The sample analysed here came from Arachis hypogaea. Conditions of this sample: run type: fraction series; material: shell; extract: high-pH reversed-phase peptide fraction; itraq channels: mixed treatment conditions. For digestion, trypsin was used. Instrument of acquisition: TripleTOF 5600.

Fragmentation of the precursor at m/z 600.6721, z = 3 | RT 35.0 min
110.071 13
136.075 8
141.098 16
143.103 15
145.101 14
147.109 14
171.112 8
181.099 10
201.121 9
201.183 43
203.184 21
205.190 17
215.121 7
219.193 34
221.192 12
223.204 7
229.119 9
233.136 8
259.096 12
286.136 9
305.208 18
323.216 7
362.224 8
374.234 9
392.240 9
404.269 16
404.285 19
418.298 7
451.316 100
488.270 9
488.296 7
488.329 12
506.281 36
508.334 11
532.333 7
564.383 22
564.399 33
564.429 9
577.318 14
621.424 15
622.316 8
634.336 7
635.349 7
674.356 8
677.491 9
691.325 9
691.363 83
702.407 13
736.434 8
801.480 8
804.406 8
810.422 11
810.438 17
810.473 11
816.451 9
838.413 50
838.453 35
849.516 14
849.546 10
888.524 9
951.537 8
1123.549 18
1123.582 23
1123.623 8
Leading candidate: [iTRAQ8plex]-SNAGGFLGDLIK[iTRAQ8plex]
Reliability: 99%
Mods: an iTRAQ 8-plex tag on the N-terminus and an iTRAQ 8-plex tag on K12 | Molecular formula: C67[13C]14H134N20[15N]2O23 | Calculated monoisotopic mass: 1799.0403 Da | Explained intensity: 35% | Observed mass: 1798.994 Da
Assignments: 451.316 [y1] | 564.399 [y2] | 677.491 [y3] | 849.546 [y5] | 392.240 [b1] | 506.281 [b2] | 577.318 [b3] | 634.336 [b4] | 691.363 [b5] | 951.537 [b7] | 1123.582 [b9] | 488.270 [b2-H2O] | 286.136 [internal-LGD] | 305.208 [cleaved tag]